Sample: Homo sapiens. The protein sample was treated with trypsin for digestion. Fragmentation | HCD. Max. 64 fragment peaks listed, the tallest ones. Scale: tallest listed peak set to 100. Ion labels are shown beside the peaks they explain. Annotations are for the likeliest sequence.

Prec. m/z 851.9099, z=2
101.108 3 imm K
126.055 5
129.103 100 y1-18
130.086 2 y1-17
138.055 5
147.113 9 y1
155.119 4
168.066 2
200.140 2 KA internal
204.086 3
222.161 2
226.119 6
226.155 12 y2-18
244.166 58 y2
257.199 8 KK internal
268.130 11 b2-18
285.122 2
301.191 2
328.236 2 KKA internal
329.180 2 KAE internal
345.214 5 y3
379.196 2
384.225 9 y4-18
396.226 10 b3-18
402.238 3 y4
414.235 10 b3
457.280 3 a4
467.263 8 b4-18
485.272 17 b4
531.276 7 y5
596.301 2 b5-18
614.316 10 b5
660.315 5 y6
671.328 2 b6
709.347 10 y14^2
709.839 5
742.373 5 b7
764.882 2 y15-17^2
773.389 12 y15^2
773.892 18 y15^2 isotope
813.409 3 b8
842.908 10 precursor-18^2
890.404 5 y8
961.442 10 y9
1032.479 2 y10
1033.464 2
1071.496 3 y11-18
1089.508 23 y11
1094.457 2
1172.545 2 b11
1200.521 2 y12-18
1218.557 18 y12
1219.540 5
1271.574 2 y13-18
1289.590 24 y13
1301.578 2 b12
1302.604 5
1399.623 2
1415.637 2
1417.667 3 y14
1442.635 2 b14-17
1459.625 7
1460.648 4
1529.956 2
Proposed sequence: [Acetyl]-DKKAEGAATEEEGTPK - secure
Mods: acetylation on the N-terminus
Chemical formula: C70H115N19O30
Share of listed intensity explained: 87%
Bonds covered: 14 of 15
Protein's organism: Homo sapiens
Precursor neutral mass: 1701.805 Da
Stretches of unproven order: T9-E10